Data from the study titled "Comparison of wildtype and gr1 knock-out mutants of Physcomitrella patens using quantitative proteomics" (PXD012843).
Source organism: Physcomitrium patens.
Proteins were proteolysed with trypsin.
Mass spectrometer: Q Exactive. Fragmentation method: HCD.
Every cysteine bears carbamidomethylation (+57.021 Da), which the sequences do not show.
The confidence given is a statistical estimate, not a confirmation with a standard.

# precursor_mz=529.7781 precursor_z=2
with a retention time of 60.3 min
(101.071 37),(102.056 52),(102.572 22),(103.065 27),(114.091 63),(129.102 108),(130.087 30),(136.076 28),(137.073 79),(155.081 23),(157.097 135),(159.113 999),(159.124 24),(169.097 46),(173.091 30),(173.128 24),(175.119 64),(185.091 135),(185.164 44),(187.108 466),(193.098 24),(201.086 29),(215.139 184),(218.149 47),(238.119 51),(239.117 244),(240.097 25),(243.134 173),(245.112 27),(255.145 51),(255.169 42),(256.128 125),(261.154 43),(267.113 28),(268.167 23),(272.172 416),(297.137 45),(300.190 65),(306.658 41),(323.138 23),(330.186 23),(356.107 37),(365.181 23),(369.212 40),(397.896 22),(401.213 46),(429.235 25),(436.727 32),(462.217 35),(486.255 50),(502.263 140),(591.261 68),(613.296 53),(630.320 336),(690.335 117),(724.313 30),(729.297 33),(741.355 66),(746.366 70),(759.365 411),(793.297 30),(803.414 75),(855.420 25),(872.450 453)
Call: SVLEQTEPR
How sure: confident
Alternative assignments: nothing close
Monoisotopic mass: 1057.5404 Da; Precursor error: +1.2 ppm; Bonds covered: 8 of 8; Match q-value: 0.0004; Order taken from the database: none
Assignments: y1 at 175.119, y2 at 272.172, y3 at 401.213, y4 at 502.263, y5 at 630.320, y6 at 759.365, y7 at 872.450, y7^2 at 436.727, y8^2 at 486.255, b2 at 187.108, b3 at 300.190, b4 at 429.235, y2-NH3 at 255.145, y5-NH3 at 613.296, y5-H2O^2 at 306.658, y6-H2O at 741.355, y7-NH3 at 855.420, b2-H2O at 169.097, a2 at 159.113, internal LE-CO at 215.139, internal LE at 243.134, imm Q at 101.071, imm E at 102.056
Probably co-isolated: SPALVEDEAK/2 at m/z 529.77, with b2 at 185.091, y2 at 218.149, b3 at 256.128, b4 at 369.212, y4 at 462.217, y5 at 591.261, y6 at 690.335, y7 at 803.414